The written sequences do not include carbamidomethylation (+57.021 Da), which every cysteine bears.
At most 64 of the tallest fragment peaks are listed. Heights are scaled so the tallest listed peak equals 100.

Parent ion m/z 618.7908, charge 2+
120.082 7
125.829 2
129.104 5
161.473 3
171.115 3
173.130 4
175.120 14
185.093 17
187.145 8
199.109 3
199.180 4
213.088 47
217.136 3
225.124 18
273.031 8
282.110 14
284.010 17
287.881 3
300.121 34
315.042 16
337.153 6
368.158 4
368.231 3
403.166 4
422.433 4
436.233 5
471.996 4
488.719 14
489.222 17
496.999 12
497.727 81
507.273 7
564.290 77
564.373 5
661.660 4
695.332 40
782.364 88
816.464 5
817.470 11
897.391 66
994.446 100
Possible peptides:
1) (+42.01)-SLPDSMGAFNR (very high)
Modifications: acetylation on the N-terminus
Mass error: +5.3 ppm
Organism: Homo sapiens
Measured neutral mass: 1235.567 Da
Residues whose order the peaks leave open: S1-L2, F9-N10
Explained peaks:
120.082 7 imm F
125.829 2 unknown
129.104 5 unknown
161.473 3 unknown
171.115 3 unknown
173.130 4 unknown
175.120 14 y1
185.093 17 int(PD-CO)
187.145 8 unknown
199.109 3 unknown
199.180 4 unknown
213.088 47 int(PD)
217.136 3 unknown
225.124 18 b2-H2O
273.031 8 unknown
282.110 14 int(PDS-H2O)
284.010 17 unknown
287.881 3 unknown
300.121 34 int(PDS)
315.042 16 unknown
337.153 6 unknown
368.158 4 unknown
368.231 3 unknown
403.166 4 unknown
422.433 4 unknown
436.233 5 y3
471.996 4 unknown
488.719 14 y9-H2O 2+
489.222 17 y9-H2O 2+ isotope
496.999 12 unknown
497.727 81 y9 2+
507.273 7 y4
564.290 77 y5
564.373 5 unknown
661.660 4 unknown
695.332 40 y6
782.364 88 y7
816.464 5 unknown
817.470 11 unknown
897.391 66 y8
994.446 100 y9

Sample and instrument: The sample derives from Homo sapiens. Tandem mass spectra were obtained by HCD.